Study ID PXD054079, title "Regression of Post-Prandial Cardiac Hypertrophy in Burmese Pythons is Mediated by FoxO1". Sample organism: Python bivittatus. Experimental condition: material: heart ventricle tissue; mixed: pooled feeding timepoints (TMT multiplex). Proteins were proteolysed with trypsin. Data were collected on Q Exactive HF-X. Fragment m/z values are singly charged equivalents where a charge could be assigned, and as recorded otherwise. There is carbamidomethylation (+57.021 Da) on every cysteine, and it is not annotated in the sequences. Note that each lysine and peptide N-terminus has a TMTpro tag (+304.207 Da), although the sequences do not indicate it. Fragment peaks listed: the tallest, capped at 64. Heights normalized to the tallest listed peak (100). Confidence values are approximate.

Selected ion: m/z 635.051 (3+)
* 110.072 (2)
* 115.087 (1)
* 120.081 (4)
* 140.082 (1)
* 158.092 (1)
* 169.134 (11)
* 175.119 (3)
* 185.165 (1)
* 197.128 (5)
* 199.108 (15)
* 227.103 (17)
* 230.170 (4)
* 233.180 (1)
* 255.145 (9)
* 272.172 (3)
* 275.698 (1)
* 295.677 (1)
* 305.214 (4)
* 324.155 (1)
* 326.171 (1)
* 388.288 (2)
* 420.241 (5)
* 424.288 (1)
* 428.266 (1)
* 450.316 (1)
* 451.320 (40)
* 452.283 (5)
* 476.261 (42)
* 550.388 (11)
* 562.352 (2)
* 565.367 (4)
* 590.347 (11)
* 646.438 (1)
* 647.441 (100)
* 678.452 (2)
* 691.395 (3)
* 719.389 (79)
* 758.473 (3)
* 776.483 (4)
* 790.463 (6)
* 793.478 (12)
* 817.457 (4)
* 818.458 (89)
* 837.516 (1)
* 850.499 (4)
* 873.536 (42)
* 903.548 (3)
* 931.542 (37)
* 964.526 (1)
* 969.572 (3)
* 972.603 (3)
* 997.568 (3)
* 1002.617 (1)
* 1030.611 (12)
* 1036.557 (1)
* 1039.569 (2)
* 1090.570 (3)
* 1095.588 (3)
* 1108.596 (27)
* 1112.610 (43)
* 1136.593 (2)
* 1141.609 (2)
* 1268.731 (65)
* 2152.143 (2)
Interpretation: DGLEVIVPEPVK, very high
Modifications: only the fixed ones; Chemical formula: C75[13C]14H149N15[15N]4O25; Theoretical neutral mass: 1902.1323 Da; Cleavages seen: 10 of 11; From protein: Titin (TTN, A0A9F5I8Y1); Protein's organism: Python bivittatus; Residues the ladder does not order: G2-L3
Peak annotations: 451.320 is y1 | 550.388 is y2 | 275.698 is y2 2+ | 647.441 is y3 | 776.483 is y4 | 873.536 is y5 | 972.603 is y6 | 420.241 is b1 | 590.347 is b3 | 719.389 is b4 | 818.458 is b5 | 931.542 is b6 | 1030.611 is b7 | 758.473 is y4-H2O | 428.266 is y5-H2O 2+ | 562.352 is a3 | 691.395 is a4 | 790.463 is a5 | 903.548 is a6 | 1002.617 is a7 | 169.134 is int(VP-CO) | 197.128 is int(VP) | 199.108 is int(PE-CO) | 227.103 is int(PE) | 324.155 is int(PEP) | 326.171 is int(VPE) | 305.214 is tag ion